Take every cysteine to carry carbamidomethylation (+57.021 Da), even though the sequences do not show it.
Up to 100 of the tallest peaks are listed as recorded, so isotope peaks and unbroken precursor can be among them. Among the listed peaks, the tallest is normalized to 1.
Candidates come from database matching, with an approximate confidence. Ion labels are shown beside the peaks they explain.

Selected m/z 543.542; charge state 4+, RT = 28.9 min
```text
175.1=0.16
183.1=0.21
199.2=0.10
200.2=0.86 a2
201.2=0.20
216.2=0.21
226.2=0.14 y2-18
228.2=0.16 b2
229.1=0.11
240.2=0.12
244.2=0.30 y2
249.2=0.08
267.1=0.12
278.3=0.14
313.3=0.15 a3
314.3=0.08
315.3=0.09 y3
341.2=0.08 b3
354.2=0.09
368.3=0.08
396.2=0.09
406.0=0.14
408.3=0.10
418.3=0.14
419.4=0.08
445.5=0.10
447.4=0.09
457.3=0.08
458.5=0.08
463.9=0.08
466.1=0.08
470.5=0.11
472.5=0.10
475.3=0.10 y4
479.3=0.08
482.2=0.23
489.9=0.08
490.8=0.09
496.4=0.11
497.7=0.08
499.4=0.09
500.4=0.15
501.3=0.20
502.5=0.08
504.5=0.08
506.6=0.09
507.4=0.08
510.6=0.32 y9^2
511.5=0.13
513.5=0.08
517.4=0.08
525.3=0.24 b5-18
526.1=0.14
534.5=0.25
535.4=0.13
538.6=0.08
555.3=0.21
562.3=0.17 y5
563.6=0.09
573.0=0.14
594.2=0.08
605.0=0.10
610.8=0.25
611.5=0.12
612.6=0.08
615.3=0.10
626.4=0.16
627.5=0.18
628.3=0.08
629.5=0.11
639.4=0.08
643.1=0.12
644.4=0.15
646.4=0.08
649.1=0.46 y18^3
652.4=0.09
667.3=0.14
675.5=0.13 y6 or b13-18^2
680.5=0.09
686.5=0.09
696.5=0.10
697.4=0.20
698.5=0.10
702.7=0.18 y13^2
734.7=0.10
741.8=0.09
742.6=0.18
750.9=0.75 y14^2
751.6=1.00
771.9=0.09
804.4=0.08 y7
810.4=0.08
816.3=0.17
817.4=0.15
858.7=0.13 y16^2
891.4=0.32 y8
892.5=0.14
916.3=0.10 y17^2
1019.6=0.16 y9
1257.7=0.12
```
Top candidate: NILDSKPAANKKSELSCAPK (prob. 99%)
Modified residues: only the fixed ones
Elemental formula: C92H159N27O31S
Intensity explained: 32%
Bond coverage: 12 of 19
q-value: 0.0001
Species: Mus musculus

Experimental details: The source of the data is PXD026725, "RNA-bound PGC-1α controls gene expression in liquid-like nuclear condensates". Origin (species): Mus musculus. Proteins were subjected to digestion with trypsin. Fragment m/z values are accurate only to about 0.5.